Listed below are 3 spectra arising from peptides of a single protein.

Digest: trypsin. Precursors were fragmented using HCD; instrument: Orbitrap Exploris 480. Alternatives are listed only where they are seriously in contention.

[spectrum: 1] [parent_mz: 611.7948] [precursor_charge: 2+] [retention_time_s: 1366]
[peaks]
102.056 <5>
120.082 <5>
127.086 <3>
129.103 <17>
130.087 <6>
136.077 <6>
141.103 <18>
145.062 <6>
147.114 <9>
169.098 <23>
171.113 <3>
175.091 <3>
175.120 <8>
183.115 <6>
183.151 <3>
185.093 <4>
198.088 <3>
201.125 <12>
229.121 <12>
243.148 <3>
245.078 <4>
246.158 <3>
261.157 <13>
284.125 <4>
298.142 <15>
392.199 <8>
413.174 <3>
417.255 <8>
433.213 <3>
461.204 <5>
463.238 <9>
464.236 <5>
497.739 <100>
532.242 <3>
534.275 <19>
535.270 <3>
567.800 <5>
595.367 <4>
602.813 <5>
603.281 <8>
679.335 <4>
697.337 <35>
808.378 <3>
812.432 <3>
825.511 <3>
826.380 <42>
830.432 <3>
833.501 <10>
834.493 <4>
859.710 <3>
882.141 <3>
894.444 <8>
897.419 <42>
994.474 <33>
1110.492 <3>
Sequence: IDPAEYAAMGGK
P(correct): 0.99
Other possibilities: nothing close
Identified fragments:
497.739,y10^2
826.380,y8
897.419,y9
697.337,y7
994.474,y10
169.098,int. PA
534.275,y6
141.103,int. PA-CO
129.103,y1-H2O
298.142,int. PAE
261.157,y3
201.125,a2
229.121,b2
147.114,y1
463.238,y5
392.199,y4
603.281,parent-NH3^2
136.077,Imm-Y
130.087,y1-NH3
102.056,Imm-E
461.204,int. PAEY
284.125,int. DPA
532.242,int. PAEYA
808.378,y8-H2O
243.148,y3-H2O

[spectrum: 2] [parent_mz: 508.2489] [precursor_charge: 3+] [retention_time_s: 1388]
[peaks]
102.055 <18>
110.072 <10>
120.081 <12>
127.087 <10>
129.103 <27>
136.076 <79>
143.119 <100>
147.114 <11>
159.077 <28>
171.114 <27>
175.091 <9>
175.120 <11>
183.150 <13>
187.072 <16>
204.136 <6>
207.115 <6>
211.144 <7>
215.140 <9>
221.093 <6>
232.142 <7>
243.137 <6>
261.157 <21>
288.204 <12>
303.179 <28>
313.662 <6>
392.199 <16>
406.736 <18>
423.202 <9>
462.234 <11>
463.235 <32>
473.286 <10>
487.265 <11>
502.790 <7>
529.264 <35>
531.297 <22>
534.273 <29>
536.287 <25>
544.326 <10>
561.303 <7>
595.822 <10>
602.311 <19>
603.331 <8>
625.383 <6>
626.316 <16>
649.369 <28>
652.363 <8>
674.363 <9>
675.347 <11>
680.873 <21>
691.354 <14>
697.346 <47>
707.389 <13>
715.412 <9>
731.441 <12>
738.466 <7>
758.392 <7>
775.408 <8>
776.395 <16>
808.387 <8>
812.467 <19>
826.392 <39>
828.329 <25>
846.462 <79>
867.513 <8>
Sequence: DGKIDPAEYAAMGGK
P(correct): 0.99
Other possibilities: nothing close
Identified fragments:
136.076,Imm-Y
826.392,b8
529.264,b5
463.235,y5
534.273,y6
129.103,y1-H2O
261.157,y3
102.055,Imm-E
392.199,y4
626.316,b6
147.114,y1
808.387,b8-H2O
204.136,y2
313.662,b6^2
Probable co-eluting peptide: HADVLLVTGTVNQR/3 at m/z 508.29, with y1 175.120, y2 303.179, b4 423.202, b5 536.287, b6 649.369, y6 674.363, y7 775.408

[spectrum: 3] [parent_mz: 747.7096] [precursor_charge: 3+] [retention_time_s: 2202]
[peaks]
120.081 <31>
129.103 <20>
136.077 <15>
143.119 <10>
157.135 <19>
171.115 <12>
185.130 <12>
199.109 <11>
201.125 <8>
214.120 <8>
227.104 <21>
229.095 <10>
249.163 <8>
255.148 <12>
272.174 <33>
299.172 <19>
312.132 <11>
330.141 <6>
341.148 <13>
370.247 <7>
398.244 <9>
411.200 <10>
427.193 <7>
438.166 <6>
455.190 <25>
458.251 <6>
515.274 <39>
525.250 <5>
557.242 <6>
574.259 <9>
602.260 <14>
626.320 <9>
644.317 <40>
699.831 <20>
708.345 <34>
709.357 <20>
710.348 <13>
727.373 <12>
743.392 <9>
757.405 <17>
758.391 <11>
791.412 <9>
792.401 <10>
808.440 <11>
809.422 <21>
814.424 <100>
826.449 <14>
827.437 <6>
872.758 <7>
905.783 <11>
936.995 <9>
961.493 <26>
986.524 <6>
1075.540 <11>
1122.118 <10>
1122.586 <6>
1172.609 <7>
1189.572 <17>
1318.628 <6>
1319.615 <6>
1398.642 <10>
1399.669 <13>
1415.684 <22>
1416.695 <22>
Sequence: ALNVNNTVPENNFGLEGWPR
P(correct): 0.99
Other possibilities: nothing close
Identified fragments:
814.424,y7
644.317,y5
515.274,y4
708.345,y12^2
272.174,y2
120.081,Imm-F
961.493,y8
455.190,int. PENN
1416.695,y12 iso1
1415.684,y12
809.422,b8-NH3
227.104,int. PE
699.831,y12-NH3^2
709.357,b7-H2O
299.172,b3
157.135,a2
757.405,y6
1189.572,y10
826.449,b8
602.260,int. PENNF
341.148,int. PEN
710.348,b7-NH3
255.148,y2-NH3
171.115,int. GL
185.130,b2
727.373,b7
199.109,int. PE-CO
1075.540,y9
808.440,b8-H2O
312.132,int. NNT-H2O
143.119,int. GL-CO
1398.642,y12-NH3
229.095,int. NN
398.244,b4
626.320,b6
214.120,int. NV
201.125,int. TV
370.247,a4
1318.628,y11
458.251,y3
330.141,int. NNT

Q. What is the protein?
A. EF-hand domain-containing protein (C3Y92_17235, A0A4P6HNR4, Solidesulfovibrio carbinolicus).

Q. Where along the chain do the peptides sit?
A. DGKIDPAEYAAMGGK (79-93), IDPAEYAAMGGK (82-93), ALNVNNTVPENNFGLEGWPR (176-195).

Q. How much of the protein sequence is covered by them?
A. 35 out of 202 residues (17%).